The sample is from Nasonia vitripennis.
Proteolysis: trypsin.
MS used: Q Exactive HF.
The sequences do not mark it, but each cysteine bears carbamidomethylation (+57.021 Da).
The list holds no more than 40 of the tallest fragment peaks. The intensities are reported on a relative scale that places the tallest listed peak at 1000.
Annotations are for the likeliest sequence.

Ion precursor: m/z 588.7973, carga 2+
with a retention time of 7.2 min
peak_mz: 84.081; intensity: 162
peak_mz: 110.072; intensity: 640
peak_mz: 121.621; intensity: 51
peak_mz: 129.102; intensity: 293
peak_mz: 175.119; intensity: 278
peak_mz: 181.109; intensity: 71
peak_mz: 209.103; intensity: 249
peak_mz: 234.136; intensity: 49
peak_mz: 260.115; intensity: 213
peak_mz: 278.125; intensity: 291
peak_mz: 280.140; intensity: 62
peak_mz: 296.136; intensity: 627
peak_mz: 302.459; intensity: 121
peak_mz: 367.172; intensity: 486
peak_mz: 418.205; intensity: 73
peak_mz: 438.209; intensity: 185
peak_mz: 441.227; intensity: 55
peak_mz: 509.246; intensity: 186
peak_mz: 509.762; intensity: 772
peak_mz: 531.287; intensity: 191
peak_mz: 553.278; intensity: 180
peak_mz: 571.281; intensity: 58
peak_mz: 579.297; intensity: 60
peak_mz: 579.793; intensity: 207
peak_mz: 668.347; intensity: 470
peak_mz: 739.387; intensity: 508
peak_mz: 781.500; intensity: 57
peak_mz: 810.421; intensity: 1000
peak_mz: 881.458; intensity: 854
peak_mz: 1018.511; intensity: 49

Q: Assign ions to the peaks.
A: 175.119: y1 +R; 418.205: y3 +NE; 531.287: y4 +L; 668.347: y5 +H; 739.387: y6 +A; 810.421: y7 +A; 881.458: y8 +A; 1018.511: y9 +H; 509.762: y9++; 553.278: y10++ +S; 296.136: b3 +ASH; 367.172: b4 +A; 438.209: b5 +A; 509.246: b6 +A; 278.125: b3-H2O; 579.793: precursor-H2O++; 181.109: internal-HA-CO; 209.103: internal-HA; 280.140: internal-HAA; 110.072: imm. H

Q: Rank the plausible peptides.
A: ASHAAAHLNER [0.99]

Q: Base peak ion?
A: You are looking at y7 at m/z 810.421, which corresponds to the last 7 residues (AAHLNER), charge 1+.

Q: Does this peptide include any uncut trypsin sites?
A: No.

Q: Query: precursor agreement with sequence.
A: The calculated m/z comes out at 588.7971, for an error of +0.4 ppm.

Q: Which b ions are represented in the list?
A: b3, b4, b5 and b6.